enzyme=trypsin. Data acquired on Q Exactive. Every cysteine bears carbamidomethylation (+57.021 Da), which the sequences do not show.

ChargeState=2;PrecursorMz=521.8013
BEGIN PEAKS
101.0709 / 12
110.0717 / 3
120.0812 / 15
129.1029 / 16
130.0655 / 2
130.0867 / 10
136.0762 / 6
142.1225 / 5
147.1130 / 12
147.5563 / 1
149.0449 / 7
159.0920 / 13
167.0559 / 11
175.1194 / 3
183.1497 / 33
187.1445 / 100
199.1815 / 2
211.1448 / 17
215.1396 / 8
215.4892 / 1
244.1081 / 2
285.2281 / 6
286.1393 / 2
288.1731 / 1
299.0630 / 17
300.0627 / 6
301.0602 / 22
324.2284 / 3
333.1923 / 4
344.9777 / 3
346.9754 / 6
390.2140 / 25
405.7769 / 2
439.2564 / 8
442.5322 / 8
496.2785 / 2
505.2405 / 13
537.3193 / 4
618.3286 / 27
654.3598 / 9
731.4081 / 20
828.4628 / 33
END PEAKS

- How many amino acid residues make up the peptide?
  9 residues in total.

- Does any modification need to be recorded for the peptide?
  Modifications to report: none.

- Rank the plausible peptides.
  1. TLPLLDGWK | 0.99

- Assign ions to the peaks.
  {"129.1029": "y1-H2O", "130.0867": "y1-NH3", "147.1130": "y1", "159.0920": "W immonium", "183.1497": "internal LP-CO", "187.1445": "a2", "211.1448": "internal LP", "215.1396": "b2", "244.1081": "internal GW", "286.1393": "internal LDG", "324.2284": "internal LPL", "333.1923": "y2", "390.2140": "y3", "439.2564": "internal PLLD", "496.2785": "internal PLLDG", "505.2405": "y4", "618.3286": "y5", "731.4081": "y6", "828.4628": "y7"}

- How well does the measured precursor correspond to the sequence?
  From the calculated m/z, 521.8002, an error of +2.1 ppm follows.